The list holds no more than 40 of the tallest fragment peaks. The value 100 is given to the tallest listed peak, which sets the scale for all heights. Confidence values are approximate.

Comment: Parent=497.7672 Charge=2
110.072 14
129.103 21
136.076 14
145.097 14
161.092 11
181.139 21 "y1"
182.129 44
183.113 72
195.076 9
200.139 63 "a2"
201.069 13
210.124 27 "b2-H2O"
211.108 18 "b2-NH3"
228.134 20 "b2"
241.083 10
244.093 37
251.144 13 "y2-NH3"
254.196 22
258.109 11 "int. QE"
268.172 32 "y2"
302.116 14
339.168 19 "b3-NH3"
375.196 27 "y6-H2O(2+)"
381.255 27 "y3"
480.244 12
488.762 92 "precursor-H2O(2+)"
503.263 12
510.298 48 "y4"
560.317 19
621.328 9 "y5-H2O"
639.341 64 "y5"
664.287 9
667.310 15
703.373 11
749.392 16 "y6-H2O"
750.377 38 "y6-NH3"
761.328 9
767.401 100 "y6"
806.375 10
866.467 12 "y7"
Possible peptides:
- QVQEEISR[+6.0201] - near certain, 99%
Modifications: a heavy SILAC label on R8; Chemical formula: C34[13C]6H69N13O16; Monoisotopic mass: 993.5187 Da; Error: +1.2 ppm; Share of listed intensity explained: 63%; Bond coverage: 7 of 7; Protein: Nucleoporin p58/p45 (NUP58, Q9BVL2); Location: 267-274; Protein's organism: Homo sapiens; Measured neutral mass: 993.520 Da; Order taken from the database: none

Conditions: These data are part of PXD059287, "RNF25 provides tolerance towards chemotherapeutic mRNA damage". Origin (species): Homo sapiens. Sample details: strain: HAP1; material: cells; dose: 5 µM; time: 4 hours; extract: diGly (ubiquitin remnant) peptide enrichment. Digestion enzyme: trypsin. Spectra from Q Exactive Plus, fragmentation method HCD.